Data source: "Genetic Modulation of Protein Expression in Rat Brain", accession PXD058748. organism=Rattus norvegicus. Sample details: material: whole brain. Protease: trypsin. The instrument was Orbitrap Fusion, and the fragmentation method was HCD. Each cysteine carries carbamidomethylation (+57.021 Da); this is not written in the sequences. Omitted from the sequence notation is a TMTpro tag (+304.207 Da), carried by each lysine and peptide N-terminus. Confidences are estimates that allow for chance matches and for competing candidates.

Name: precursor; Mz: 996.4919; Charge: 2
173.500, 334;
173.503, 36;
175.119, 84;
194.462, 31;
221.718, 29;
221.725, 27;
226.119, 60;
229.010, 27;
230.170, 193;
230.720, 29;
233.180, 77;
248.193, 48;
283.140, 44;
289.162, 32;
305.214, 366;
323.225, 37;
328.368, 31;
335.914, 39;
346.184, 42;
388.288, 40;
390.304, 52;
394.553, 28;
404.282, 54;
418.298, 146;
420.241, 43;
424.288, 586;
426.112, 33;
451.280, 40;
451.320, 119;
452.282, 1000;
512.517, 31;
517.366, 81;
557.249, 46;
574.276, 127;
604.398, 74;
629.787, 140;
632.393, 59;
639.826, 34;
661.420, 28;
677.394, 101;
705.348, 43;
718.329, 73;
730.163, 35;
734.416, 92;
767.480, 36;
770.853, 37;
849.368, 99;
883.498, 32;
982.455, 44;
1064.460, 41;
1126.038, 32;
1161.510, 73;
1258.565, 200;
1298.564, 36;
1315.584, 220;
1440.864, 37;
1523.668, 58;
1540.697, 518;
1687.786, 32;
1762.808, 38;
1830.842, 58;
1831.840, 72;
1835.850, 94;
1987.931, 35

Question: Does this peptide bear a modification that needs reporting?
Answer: No.

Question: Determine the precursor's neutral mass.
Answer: Applying (m/z − 1.00728) × 2 yields 1990.969 Da.

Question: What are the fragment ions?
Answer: {"y1": 175.119, "y2": 289.162, "y3": 346.184, "y5": 574.276, "y7": 718.329, "y8": 849.368, "y10": 1064.460, "y11": 1161.510, "y12": 1258.565, "y12^2": 629.787, "y13": 1315.584, "y15": 1540.697, "y15^2": 770.853, "b1": 452.282, "b3": 677.394, "b4": 734.416, "y5-NH3": 557.249, "y13-NH3": 1298.564, "y15-NH3": 1523.668, "a1": 424.288, "internal-PQ": 226.119, "internal-PQG": 283.140, "whole tag": 305.214}

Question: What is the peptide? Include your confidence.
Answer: FPQGPPSQMGSPMGNR (prob. 99%)

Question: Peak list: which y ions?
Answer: y1, y2, y3, y5, y7, y8, y10, y11, y12, y13 and y15.

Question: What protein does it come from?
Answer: Paraspeckle component 1 (Pspc1, Q4KLH4), residues 466 to 481.

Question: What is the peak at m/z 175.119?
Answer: m/z 175.119 is y1: the last residue (R), charge 1+.

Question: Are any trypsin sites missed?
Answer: The peptide contains none.